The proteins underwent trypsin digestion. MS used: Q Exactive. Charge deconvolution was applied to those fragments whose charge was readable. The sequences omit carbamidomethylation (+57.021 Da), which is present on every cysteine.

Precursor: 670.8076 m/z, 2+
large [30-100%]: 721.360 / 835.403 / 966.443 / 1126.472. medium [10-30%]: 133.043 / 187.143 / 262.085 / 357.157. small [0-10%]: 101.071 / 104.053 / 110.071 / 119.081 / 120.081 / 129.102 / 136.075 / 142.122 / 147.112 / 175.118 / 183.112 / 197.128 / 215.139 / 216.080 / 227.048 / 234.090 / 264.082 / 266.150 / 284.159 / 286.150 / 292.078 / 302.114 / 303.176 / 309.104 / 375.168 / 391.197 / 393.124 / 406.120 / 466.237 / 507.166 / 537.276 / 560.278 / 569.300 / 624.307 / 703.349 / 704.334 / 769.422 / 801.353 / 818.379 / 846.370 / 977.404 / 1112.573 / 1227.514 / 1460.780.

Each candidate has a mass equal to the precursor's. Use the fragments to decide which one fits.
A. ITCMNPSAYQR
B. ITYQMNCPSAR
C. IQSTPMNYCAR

Best fit: A

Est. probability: 99%
Annotation: 101.071 Imm-Q, 104.053 Imm-M, 133.043 Imm-C(cam), 136.075 Imm-Y, 175.118 y1, 187.143 a2, 197.128 b2-18, 215.139 b2, 234.090 int. TC-28, 262.085 int. TC, 264.082 int. CM-28, 286.150 y2-17, 292.078 int. CM, 303.176 y2, 357.157 b3-18, 375.168 b3, 393.124 int. TCM, 406.120 int. CMN, 466.237 y3, 507.166 int. TCMN, 537.276 y4, 624.307 y5, 703.349 y6-18, 704.334 y6-17, 721.360 y6, 818.379 y7-17, 835.403 y7, 966.443 y8, 1126.472 y9, 1227.514 y10